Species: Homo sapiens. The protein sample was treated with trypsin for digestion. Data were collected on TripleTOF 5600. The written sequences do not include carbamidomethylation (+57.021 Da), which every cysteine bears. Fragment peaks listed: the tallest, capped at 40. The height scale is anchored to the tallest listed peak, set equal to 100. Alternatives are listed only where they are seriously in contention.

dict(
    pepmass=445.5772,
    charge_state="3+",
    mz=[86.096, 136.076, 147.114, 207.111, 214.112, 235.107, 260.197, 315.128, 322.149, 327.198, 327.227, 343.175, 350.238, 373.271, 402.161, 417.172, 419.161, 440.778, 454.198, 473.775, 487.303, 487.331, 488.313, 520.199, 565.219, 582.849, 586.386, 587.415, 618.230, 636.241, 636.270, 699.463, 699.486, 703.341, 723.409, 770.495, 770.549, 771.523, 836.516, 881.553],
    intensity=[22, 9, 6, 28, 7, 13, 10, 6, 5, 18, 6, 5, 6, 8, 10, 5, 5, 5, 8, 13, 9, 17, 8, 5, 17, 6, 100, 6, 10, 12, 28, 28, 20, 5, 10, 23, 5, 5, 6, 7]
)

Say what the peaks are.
[(86.096, "imm. L/I"), (136.076, "imm. Y"), (147.114, "y1"), (207.111, "a2"), (235.107, "b2"), (260.197, "y2"), (315.128, "internal DQA"), (350.238, "y6²⁺"), (402.161, "internal SDQA"), (419.161, "b4-H2O"), (487.331, "y4"), (565.219, "b5"), (586.386, "y5"), (636.270, "b6"), (699.486, "y6"), (881.553, "y8-NH3")]

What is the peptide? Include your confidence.
AYSDQAIVNLLK, probability 0.99